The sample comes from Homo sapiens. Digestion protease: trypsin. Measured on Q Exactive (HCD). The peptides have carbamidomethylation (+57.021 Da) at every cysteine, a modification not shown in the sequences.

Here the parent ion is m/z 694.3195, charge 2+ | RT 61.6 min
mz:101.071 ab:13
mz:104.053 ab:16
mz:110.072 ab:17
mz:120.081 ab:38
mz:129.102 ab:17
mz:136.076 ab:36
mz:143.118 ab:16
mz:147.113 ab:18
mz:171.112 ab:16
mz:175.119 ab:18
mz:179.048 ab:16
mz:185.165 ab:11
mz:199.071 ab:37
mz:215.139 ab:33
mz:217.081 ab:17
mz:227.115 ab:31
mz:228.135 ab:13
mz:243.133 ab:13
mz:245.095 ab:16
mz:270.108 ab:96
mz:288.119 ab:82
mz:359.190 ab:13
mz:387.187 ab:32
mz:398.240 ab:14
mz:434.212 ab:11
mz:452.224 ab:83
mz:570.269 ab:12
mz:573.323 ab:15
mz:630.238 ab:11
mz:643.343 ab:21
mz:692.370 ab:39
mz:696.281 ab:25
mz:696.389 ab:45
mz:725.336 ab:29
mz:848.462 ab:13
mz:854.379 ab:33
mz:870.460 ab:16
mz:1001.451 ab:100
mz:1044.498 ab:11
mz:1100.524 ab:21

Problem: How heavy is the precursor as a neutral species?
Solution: 1386.624 Da, which is the difference m/z − 1.00728 multiplied by 2.

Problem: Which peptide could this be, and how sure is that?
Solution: DTAVFECLPQHA [very high]

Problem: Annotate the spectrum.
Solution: 101.071 [Q immonium] | 110.072 [H immonium] | 120.081 [F immonium] | 143.118 [internal AV-CO] | 171.112 [internal AV] | 199.071 [b2-H2O] | 217.081 [b2] | 227.115 [y2] | 270.108 [b3-H2O] | 288.119 [b3] | 359.190 [a4] | 387.187 [b4] | 434.212 [y4-H2O] | 452.224 [y4] | 725.336 [y6] | 854.379 [y7] | 1001.451 [y8] | 1100.524 [y9]

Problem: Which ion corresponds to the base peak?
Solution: Ion y8 is the peak at m/z 1001.451: the last 8 residues (FECLPQHA), charge 1+.

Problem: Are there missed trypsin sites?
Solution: Missed cleavages: none.

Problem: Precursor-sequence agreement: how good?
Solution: The theoretical value, m/z 694.3192, yields a relative error of +0.5 ppm.

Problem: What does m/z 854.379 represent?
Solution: That peak, m/z 854.379, is y7: the last 7 residues (ECLPQHA), charge 1+.